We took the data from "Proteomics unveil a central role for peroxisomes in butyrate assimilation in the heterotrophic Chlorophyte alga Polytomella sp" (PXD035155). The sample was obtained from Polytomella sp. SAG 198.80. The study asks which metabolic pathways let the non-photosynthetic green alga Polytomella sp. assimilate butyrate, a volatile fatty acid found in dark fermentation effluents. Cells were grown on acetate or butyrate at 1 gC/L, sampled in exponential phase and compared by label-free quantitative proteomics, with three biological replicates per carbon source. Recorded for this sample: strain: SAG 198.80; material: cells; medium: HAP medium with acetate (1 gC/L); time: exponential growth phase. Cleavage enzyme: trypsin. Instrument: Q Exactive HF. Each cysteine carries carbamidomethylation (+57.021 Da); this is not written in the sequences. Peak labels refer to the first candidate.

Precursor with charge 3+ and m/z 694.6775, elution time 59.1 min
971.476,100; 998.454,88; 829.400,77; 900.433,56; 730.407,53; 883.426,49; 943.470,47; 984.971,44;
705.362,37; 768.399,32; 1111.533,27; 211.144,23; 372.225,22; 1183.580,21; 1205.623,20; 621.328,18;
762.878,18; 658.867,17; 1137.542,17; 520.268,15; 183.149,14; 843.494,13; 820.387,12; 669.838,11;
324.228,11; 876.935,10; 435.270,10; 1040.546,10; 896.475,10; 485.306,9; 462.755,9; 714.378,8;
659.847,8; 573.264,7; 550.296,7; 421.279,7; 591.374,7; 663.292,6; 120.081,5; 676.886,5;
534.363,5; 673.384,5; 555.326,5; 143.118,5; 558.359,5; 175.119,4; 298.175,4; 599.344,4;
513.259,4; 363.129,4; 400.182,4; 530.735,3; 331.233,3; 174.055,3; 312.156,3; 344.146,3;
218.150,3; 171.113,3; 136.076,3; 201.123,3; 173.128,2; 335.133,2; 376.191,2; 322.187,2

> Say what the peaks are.
y1 +R: 175.12
y4 +LFR: 591.37
y7 2+ +FAD: 462.76
y8 2+ +D: 520.27
y11 2+ +AID: 669.84
y12 2+ +A: 705.36
y13 2+ +D: 762.88
y14 2+ +D: 820.39
y15 2+ +L: 876.94
y17 2+ +SE: 984.97
b2 +IS: 201.12
y9-NH3: 1137.54
b3-H2O: 312.16
a2: 173.13
Imm-F: 120.08

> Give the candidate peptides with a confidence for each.
ISELDDAAIDDFADLFRR, almost certain